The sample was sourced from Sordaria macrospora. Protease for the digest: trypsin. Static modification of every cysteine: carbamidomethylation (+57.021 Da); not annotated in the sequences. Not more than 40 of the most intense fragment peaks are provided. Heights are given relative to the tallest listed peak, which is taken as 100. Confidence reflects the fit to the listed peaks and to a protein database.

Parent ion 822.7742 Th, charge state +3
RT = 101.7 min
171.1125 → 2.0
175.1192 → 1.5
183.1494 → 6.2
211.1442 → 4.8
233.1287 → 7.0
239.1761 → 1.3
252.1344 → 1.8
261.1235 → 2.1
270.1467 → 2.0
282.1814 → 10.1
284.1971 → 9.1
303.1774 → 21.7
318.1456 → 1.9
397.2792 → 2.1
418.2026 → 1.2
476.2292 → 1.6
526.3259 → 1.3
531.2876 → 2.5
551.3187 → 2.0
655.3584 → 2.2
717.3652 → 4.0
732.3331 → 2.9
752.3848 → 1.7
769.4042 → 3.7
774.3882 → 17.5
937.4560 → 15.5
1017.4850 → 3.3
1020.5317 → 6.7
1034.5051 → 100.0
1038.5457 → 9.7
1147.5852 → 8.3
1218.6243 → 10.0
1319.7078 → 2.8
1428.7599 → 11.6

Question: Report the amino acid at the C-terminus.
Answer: Residue: arginine (R).

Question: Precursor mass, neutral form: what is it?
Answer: 2465.301 Da; that is (m/z − 1.00728) times 3.

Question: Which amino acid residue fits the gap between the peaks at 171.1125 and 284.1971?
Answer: Gap: 113.0846 | Match: leucine or isoleucine (L/I) | Residue mass: 113.0841

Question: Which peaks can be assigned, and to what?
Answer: 175.1192 y1+ +R, 303.1774 y2+ +Q, 418.2026 y3+ +D, 531.2876 y4+ +L, 717.3652 y5+ +W, 774.3882 y6+ +G, 937.4560 y7+ +Y, 1034.5051 y8+ +P, 1147.5852 y9+ +L, 1218.6243 y10+ +A, 1428.7599 y12+ +PI, 171.1125 b2+ +GL, 284.1971 b3+ +I, 397.2792 b4+ +L, 526.3259 b5+ +E, 655.3584 b6+ +E, 769.4042 b7+ +N, 1038.5457 b10+ +PAT, 1319.7078 b13+ +PIA, 1017.4850 y8-NH3+, 752.3848 b7-NH3+, 1020.5317 b10-H2O+, 183.1494 int PI-CO, 211.1442 int PI, 233.1287 int PY-CO, 252.1344 int PAT-H2O, 261.1235 int PY, 270.1467 int PAT, 282.1814 int PIA, 318.1456 int PYG, 551.3187 int PATPIA, 732.3331 int PYGWLD

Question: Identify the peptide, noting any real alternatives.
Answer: GLILEENPATPIALPYGWLDQR
P(correct): 99%

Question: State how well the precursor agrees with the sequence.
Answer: With a calculated m/z of 822.7724, the error comes to +2.2 ppm.